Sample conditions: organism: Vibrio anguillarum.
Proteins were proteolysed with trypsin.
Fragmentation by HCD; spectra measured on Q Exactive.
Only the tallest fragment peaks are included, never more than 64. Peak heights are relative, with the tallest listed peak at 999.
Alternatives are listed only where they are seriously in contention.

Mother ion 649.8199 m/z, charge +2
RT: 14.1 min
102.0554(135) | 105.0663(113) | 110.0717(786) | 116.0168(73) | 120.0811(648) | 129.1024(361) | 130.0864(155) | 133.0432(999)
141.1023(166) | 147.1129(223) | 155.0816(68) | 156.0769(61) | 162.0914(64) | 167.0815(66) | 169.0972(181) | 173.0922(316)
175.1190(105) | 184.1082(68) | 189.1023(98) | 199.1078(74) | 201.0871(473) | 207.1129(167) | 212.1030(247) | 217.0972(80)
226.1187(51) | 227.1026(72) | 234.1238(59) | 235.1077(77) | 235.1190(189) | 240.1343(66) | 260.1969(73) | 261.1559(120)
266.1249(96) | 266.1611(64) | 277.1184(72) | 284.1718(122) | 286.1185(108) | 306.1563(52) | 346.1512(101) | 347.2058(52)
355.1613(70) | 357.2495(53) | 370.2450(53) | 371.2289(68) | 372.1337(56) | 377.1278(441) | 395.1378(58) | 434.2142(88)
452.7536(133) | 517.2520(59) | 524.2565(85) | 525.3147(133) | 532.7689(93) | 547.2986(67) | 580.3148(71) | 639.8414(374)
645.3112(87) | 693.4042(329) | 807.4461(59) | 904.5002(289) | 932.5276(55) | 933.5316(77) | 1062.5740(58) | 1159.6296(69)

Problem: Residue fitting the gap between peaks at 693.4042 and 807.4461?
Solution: The gap is 114.0419, which matches asparagine (N), residue mass 114.0429.

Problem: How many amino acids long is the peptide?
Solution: Peptide length = 11 residues.

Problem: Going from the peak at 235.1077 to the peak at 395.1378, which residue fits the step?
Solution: The gap comes to 160.0301. The residue that fits is cysteine (C) with carbamidomethylation, residue mass 160.0306.

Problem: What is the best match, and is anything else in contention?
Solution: FSC[Carbamidomethyl]PNPAHQLK - 99%

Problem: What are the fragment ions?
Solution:
147.1129  y1+
260.1969  y2+
525.3147  y4+
693.4042  y6+
347.2058  y6++
807.4461  y7+
904.5002  y8+
452.7536  y8++
532.7689  y9++
235.1077  b2+
395.1378  b3+
129.1024  y1-H2O+
130.0864  y1-NH3+
370.2450  y3-H2O+
371.2289  y3-NH3+
524.2565  y9-NH3++
217.0972  b2-H2O+
377.1278  b3-H2O+
207.1129  a2+
306.1563  internal PAH
372.1337  internal C[Carbamidomethyl]PN
434.2142  internal PAHQ
517.2520  internal PNPAH
547.2986  internal PAHQL
645.3112  internal PNPAHQ
110.0717  Imm-H
120.0811  Imm-F
133.0432  Imm-C(cam)

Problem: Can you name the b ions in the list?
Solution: b2 and b3.

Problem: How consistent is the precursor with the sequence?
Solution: Error +1.2 ppm vs. calculated m/z 649.8191.

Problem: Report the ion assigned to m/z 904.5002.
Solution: The ion observed at m/z 904.5002 is y8+. It represents the last 8 residues (PNPAHQLK), charge 1+.

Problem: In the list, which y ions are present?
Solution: y1, y2, y4, y6, y7, y8 and y9.